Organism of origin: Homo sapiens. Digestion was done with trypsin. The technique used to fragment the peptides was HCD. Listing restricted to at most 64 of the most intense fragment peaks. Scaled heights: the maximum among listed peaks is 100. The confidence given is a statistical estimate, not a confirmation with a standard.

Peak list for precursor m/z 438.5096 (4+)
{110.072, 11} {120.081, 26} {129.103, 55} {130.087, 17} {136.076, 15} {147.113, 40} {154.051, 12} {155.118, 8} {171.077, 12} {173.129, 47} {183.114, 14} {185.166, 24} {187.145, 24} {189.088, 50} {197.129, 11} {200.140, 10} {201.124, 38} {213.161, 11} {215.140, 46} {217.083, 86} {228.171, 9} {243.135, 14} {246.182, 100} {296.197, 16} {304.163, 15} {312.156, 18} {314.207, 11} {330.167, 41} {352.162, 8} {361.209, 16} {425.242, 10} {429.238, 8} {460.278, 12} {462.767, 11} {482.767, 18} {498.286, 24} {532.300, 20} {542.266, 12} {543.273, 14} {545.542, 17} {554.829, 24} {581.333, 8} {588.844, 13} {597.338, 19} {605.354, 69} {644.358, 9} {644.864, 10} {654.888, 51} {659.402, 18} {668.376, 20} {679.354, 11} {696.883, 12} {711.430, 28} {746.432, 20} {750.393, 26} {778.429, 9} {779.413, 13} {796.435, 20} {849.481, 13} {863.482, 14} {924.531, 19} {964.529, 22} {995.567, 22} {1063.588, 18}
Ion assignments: H immonium = 110.072; y1-H2O = 129.103; y1-NH3 = 130.087; y1 = 147.113; a2 = 173.129; b2-H2O = 183.114; int IV-CO = 185.166; int TL-CO = 187.145; int SE-CO = 189.088; int TL-H2O = 197.129; int AK = 200.140; b2 = 201.124; int IV = 213.161; int TL = 215.140; int SE = 217.083; y2-H2O = 228.171; int EI = 243.135; y2 = 246.182; int IVT-H2O = 296.197; b3-H2O = 312.156; int IVT = 314.207; b3 = 330.167; int HVD = 352.162; y3 = 361.209; b4-H2O = 425.242; int SEIV = 429.238; y4 = 460.278; y8(2+) = 462.767; y9(2+) = 498.286; y10(2+) = 554.829; y5 = 597.338; y11(2+) = 605.354; y12(2+) = 654.888; y6 = 668.376; y13(2+) = 711.430; y7-H2O = 778.429; y7-NH3 = 779.413; y7 = 796.435; y8 = 924.531; y9 = 995.567
Match: LSEIVTLAKQAHVDVK - 99%
Formula: C78H135N21O24
Theoretical neutral mass: 1749.9989 Da
Cleavages seen: 14 of 15
Protein match: Succinate--CoA ligase [ADP-forming] subunit beta, mitochondrial (SUCLA2, Q9P2R7)
Position in protein: 443-458
Neutral mass: 1750.009 Da